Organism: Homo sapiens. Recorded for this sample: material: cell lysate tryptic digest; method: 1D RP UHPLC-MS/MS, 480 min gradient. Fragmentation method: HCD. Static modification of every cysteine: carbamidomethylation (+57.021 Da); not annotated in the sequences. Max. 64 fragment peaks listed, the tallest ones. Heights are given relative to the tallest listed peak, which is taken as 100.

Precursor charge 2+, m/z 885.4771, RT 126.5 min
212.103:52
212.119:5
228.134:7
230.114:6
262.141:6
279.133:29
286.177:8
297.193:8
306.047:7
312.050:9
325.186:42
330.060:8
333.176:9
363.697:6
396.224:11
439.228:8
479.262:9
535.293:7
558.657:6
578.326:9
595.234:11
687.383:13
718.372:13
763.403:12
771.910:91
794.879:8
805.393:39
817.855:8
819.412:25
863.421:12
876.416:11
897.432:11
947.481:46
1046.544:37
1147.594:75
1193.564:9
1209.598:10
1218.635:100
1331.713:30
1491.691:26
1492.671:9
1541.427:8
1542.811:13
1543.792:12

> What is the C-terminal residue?
Lysine, i.e. K.

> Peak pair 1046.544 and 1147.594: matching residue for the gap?
The interval measures 101.050 and matches threonine (T), residue mass 101.048.

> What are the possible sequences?
INPNIATVQTSQGLADK - 0.99

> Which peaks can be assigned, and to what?
y2 262.14
y3 333.18
y7 718.37
y8 819.41
y9 947.48
y10 1046.54
y11 1147.59
y12 1218.64
y13 1331.71
y15 1542.81
y15²⁺ 771.91
b2 228.13
b3 325.19
b4 439.23
y15-NH3²⁺ 763.40
b5-NH3 535.29
a3 297.19
int(NP) 212.10
int(QT) 230.11
int(IAT) 286.18
int(PNIA) 396.22

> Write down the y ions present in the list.
y2, y3, y7, y8, y9, y10, y11, y12, y13 and y15.

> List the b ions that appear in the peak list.
b2, b3 and b4.

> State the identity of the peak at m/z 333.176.
m/z 333.176 is identified as y3, representing the last 3 residues (ADK), charge 1+.